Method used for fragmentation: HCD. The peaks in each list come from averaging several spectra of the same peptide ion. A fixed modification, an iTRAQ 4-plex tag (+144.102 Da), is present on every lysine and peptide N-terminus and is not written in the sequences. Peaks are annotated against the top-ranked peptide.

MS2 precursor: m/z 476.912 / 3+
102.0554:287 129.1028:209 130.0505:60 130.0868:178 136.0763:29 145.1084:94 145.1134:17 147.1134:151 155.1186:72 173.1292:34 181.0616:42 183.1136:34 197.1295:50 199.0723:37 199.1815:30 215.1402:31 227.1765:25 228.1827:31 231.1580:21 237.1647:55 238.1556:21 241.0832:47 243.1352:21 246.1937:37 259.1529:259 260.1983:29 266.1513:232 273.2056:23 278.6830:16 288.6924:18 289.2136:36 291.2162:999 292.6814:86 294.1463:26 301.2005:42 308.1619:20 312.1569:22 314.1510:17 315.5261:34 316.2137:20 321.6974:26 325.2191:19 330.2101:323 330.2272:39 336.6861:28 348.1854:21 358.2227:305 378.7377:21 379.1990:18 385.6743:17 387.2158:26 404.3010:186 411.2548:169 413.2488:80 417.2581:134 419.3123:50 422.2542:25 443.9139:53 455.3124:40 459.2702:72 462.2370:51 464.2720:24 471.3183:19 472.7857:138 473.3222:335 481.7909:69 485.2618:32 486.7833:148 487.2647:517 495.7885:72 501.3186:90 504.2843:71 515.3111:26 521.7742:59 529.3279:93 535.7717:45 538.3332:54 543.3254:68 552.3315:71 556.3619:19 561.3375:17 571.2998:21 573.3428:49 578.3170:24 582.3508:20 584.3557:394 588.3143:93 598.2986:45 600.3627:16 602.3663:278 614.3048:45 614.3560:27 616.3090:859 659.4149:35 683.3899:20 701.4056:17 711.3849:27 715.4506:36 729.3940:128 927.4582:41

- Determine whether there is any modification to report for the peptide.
  Yes. To report: phosphorylation on S7.

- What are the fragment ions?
  imm(E): 102.06
cleaved tag: 145.11
int. EL-CO: 215.14
a1: 231.16
y3-H3PO4 2+: 237.16
int. EL: 243.14
b1: 259.15
y1-H2O: 273.21
y1: 291.22
a2: 330.23
b2: 358.22
y2: 404.30
a3: 459.27
y3-H3PO4: 473.32
b3: 487.26
y3: 571.30
a4: 588.31
b4-H2O: 598.30
y4-H3PO4: 602.37
b4: 616.31
a5: 701.41
b5-H2O: 711.38
y5-H3PO4: 715.45
b5: 729.39
b7-H3PO4: 927.46

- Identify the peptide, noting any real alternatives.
  NVEELES[Phospho]LK
Posterior probability: 99%

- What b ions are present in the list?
  b1, b2, b3, b4 and b5.